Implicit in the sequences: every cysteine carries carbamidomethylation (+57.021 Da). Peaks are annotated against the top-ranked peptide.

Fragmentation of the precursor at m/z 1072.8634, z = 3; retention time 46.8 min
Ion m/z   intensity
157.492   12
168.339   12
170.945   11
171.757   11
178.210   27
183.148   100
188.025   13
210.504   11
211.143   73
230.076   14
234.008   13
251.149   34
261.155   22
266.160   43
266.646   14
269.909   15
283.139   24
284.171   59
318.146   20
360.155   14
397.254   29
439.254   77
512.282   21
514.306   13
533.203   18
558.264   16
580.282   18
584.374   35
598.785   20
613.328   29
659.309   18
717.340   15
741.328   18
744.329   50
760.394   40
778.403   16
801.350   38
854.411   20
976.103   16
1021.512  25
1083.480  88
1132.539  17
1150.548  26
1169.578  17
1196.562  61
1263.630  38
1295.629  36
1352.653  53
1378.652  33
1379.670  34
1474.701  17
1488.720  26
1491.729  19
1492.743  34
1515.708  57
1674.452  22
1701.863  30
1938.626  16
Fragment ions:
- int. PI-28, 183.148
- int. PI, 211.143
- b3, 230.076
- int. IH, 251.149
- y2-18, 266.160
- int. PGQ, 283.139
- y2, 284.171
- int. GYP, 318.146
- y3, 397.254
- int. PILD, 439.254
- y4, 512.282
- b12^2, 598.785
- y5, 613.328
- b7, 744.329
- y6, 760.394
- b8, 801.350
- y8, 1021.512
- b11, 1083.480
- y9-18, 1132.539
- y9, 1150.548
- b12, 1196.562
- y10, 1263.630
- b13, 1295.629
- b14, 1352.653
- y11, 1378.652
- y12-17, 1474.701
- y12, 1491.729
- y12 isotope, 1492.743
- b15, 1515.708
- y14, 1701.863
Top candidate: GGDITYHGPGQIVGYPILDLENFFTDIHK (prob. 0.99)
Modifications: none; Monoisotopic mass: 3215.5928 Da; Share of listed intensity explained: 71%; Cleavages seen: 18 of 28; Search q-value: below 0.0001; Measured neutral mass: 3215.568 Da

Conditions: The analysed material came from Flavobacterium johnsoniae UW101. The sample: strain: UW101; material: soluble fraction; extract: SDS-PAGE gel bands, trypsin digest. Digestion enzyme: trypsin. Mass spectrometer used: Orbitrap Fusion Lumos.